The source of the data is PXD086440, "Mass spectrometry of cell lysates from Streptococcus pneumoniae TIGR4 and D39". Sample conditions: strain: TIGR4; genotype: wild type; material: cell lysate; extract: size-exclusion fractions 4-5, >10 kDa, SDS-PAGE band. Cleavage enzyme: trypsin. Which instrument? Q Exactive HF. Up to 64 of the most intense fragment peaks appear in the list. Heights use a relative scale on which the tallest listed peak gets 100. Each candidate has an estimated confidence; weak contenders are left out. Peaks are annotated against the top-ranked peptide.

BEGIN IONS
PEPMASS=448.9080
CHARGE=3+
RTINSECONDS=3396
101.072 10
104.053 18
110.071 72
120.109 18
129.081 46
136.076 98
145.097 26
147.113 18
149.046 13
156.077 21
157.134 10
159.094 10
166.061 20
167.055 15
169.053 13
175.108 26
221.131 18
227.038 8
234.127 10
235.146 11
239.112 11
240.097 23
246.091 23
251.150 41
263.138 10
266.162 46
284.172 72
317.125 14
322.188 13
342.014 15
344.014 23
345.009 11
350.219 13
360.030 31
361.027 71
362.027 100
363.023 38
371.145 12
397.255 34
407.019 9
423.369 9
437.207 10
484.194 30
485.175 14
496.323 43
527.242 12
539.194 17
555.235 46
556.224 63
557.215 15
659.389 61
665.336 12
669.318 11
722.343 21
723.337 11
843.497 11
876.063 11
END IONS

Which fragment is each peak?
147.113 [y1 +K]; 284.172 [y2 +H]; 397.255 [y3 +I]; 496.323 [y4 +V]; 659.389 [y5 +Y]; 266.162 [y2-H2O]; 239.112 [b2-H2O]; 240.097 [b2-NH3]; 484.194 [b4-H2O]; 555.235 [b5-H2O]; 101.072 [a1]; 246.091 [int(MN)]; 251.150 [int(IH)]; 263.138 [int(YV)]; 317.125 [int(MNA)]; 350.219 [int(VIH)]; 104.053 [imm(M)]; 110.071 [imm(H)]; 136.076 [imm(Y)]

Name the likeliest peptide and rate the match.
QQMNALYVIHK - 99%

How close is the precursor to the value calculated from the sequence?
m/z calculated: 448.9079. Resulting error: +0.1 ppm.

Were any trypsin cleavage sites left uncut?
It has none.

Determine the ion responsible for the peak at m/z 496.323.
That peak, m/z 496.323, is y4: the last 4 residues (VIHK), charge 1+.